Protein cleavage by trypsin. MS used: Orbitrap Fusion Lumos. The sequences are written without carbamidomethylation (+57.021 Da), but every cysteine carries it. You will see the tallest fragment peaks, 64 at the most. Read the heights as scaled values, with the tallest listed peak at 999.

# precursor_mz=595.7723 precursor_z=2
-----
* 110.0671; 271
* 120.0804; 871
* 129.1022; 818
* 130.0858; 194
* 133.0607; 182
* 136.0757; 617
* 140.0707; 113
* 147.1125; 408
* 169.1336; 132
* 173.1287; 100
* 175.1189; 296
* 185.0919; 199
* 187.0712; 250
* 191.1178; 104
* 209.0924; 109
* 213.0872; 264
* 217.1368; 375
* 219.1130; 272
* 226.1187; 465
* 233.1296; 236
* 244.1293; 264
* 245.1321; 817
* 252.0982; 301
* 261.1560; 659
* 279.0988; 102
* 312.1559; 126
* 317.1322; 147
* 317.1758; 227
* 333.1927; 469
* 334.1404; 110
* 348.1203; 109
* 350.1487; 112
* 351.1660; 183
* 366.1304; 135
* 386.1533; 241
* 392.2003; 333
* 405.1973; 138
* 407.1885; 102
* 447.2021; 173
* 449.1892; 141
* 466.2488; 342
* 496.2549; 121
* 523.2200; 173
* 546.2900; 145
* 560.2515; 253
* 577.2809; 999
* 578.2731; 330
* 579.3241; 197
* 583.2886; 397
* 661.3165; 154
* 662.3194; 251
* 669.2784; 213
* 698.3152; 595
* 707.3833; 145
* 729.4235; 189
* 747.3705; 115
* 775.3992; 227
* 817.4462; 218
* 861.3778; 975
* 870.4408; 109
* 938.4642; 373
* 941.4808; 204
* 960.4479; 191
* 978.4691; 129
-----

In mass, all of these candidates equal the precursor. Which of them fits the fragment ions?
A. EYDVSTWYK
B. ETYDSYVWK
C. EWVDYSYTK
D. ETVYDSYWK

Option D: ETVYDSYWK.

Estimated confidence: 99%
Assignments: 129.1022 y_1-18, 130.0858 y_1-17, 136.0757 immonium Y, 147.1125 y_1, 213.0872 b_2-18, 312.1559 b_3-18, 333.1927 y_2, 348.1203 YDS-18 internal, 366.1304 YDS internal, 496.2549 y_3, 583.2886 y_4, 698.3152 y_5, 861.3778 y_6, 960.4479 y_7